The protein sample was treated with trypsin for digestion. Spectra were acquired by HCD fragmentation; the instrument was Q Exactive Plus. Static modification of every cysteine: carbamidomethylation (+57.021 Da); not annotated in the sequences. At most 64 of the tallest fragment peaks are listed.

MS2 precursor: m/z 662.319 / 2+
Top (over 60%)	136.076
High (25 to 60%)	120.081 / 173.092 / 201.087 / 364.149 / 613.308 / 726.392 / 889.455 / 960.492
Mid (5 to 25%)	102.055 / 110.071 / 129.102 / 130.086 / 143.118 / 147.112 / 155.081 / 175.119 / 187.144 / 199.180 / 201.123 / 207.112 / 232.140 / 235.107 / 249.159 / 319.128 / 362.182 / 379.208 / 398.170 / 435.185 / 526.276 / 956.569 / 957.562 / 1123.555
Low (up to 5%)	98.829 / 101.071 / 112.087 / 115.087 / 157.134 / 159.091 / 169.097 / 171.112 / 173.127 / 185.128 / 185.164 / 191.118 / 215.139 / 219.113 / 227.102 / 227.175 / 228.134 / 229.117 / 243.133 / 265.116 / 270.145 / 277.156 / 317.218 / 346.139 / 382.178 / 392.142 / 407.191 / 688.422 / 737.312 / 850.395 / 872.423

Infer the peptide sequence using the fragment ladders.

The precursor has m/z 662.319 and charge 2+, which gives a neutral mass of 1322.623 Da.

y ions, from the C-terminus, starting at water plus a proton (19.018):
y1 175.119: +156.101 = R
y2 232.140: +57.021 = G
y3 379.208: +147.068 = F
y4 526.276: +147.068 = F
y5 613.308: +87.032 = S
y6 726.392: +113.084 = L/I
y7 889.455: +163.063 = Y
y8 960.492: +71.037 = A
y9 1123.555: +163.063 = Y
Going from the last y ion to the whole peptide (MH+): 200.08 = perhaps A + E (order unknown)

We read the b series from the N-terminus, starting from a proton (1.007):
b2 201.087: +200.080 = perhaps A + E (order unknown)
b3 364.149: +163.062 = Y
b4 435.185: +71.036 = A

What the steps support is <200.080>YAYLSFFGR; they leave the rest open. Mass does not tell L from I, so L stands for either.

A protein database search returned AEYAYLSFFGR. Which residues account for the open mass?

200.080: AE, 200.080 by calculation
Calculated mass 1322.630 Da; observed 1322.623 Da.

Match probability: 0.90
Next best: EAYAYLSFFGR (prob. 0.10)
Identified fragments for the first candidate: 102.06 imm E, 112.09 imm R-NH3, 120.08 imm F, 136.08 imm Y, 173.09 a2, 173.13 LS-CO internal, 175.12 y1, 201.09 b2, 201.12 LS internal, 207.11 YA-CO internal, 232.14 y2, 235.11 YA internal, 249.16 YL-CO internal, 277.16 YL internal, 346.14 b3-H2O, 362.18 y3-NH3, 364.15 b3, 379.21 y3, 382.18 SFF internal, 398.17 YAY internal, 407.19 a4, 435.19 b4, 526.28 y4, 613.31 y5, 726.39 y6, 872.42 y7-NH3, 889.46 y7, 960.49 y8, 1123.56 y9